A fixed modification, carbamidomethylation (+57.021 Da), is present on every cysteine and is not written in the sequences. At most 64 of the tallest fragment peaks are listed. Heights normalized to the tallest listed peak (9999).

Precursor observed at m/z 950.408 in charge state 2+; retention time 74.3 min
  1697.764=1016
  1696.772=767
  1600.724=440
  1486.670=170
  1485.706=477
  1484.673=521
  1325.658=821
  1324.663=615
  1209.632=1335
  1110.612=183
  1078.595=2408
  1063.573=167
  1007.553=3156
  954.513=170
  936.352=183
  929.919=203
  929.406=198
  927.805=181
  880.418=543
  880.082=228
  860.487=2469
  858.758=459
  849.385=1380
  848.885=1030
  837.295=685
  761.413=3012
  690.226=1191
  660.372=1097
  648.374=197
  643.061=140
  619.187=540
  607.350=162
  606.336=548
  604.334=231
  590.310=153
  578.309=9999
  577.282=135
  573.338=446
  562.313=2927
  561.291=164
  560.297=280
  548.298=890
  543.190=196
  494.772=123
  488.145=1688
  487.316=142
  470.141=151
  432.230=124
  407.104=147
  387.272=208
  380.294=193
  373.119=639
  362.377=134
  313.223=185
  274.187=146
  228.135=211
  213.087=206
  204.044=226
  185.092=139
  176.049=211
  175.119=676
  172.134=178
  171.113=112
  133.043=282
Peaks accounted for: 175.119 y1, 274.187 y2, 387.272 y3, 573.338 y5, 660.372 y6, 761.413 y7, 860.487 y8, 1007.553 y9, 1078.595 y10, 1209.632 y11, 1324.663 y12, 1484.673 y13, 1696.772 y15, 848.885 y15++, 204.044 b1, 176.049 a1, 373.119 int(PDC), 407.104 int(CDM), 488.145 int(PDCD), 619.187 int(PDCDM), 690.226 int(PDCDMA), 133.043 immonium C(cam), 849.385 y15++ isotope, 1325.658 y12 isotope, 1697.764 y15 isotope
Best hit: (+43.01)-CPDCDMAFVTSGELVR (0.99)
Modified residues: carbamylation on the N-terminus; Monoisotopic mass: 1898.7961 Da; Matched intensity: 54%; Backbone bonds with an ion: 13 of 15; Protein's organism: Homo sapiens; Precursor neutral mass: 1898.801 Da; Order taken from the database: P2-D3, G12-E13

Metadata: The sample material stems from Homo sapiens. The sample: strain: U2OS; treatment: untreated; time: 0 h; extract: His10-SUMO-2 conjugate purification (denaturing). Digest: trypsin. Precursor fragmentation: HCD.